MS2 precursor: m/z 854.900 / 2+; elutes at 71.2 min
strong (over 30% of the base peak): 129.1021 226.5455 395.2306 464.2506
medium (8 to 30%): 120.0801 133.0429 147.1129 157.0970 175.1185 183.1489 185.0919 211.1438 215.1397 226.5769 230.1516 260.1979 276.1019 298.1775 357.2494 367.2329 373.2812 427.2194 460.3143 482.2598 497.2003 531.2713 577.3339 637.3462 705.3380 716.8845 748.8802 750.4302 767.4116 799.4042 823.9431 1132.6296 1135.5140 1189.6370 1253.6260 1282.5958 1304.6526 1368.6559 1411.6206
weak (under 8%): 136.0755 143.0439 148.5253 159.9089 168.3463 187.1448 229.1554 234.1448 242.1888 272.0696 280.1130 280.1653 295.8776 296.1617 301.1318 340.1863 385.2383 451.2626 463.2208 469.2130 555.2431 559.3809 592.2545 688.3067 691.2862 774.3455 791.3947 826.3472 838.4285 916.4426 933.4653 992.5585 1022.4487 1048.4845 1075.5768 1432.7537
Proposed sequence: SPIEFSDEVLEDNSK - 99%
Modifications: none
Chemical formula: C73H113N17O30
Bonds covered: 11 of 14
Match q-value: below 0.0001
Protein match: Cysteine--tRNA ligase (cysS, H9UAR3)
Position in protein: 302-316
Fragment matches:
Imm-F: 120.08
y1-H2O: 129.10
y1: 147.11
a2: 157.10
b2: 185.09
y2: 234.14
b3-H2O: 280.17
b3: 298.18
b4: 427.22
y4: 463.22
y5: 592.25
y6-NH3: 688.31
y6: 705.34
y8-NH3: 916.44
y8: 933.47
y9: 1048.48
y10: 1135.51
y11: 1282.60
y12: 1411.62

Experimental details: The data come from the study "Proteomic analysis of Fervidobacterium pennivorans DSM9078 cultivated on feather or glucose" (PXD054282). Biological source: Fervidobacterium pennivorans DSM 9078. The peptides result from digestion with trypsin. Acquisition instrument: Orbitrap Exploris 480.